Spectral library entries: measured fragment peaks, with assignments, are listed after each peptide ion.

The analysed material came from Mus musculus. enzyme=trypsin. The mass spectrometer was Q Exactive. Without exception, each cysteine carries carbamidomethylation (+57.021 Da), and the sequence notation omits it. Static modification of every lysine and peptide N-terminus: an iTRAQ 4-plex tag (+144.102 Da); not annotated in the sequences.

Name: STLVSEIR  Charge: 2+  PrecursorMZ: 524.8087
102.06, 44 imm(E)
110.07, 148
120.08, 52
136.08, 95
145.11, 272 intact tag
158.09, 105 y1-NH3
163.12, 46
171.12, 59
175.12, 459 y1
183.15, 41
204.15, 69 a1
216.15, 59
218.16, 41
232.14, 116 b1
246.16, 72
255.15, 57
271.18, 96 y2-NH3
272.17, 104
284.16, 42
288.20, 459 y2
291.21, 318
333.19, 85 b2
334.09, 85
345.19, 49
358.26, 89
362.25, 46
385.26, 53
386.25, 93
388.27, 75
402.25, 88
405.26, 105
418.28, 85 a3
419.27, 107
426.28, 47
430.28, 42
432.76, 54
446.27, 187 b3
472.29, 68
485.32, 40
487.25, 51 y4-NH3
504.28, 100 y4
518.34, 55
531.27, 46
542.34, 95
545.34, 103 b4
603.35, 156 y5
614.36, 88 b5-H2O
618.33, 53
632.37, 51 b5
641.34, 45
689.36, 46
704.42, 62
716.43, 99 y6
743.41, 61 b6-H2O
761.41, 73 b6
802.45, 94
817.48, 266 y7
833.46, 61
868.49, 62
869.50, 64
871.50, 50
886.50, 72
903.49, 342
904.51, 999
Confidence: 0.99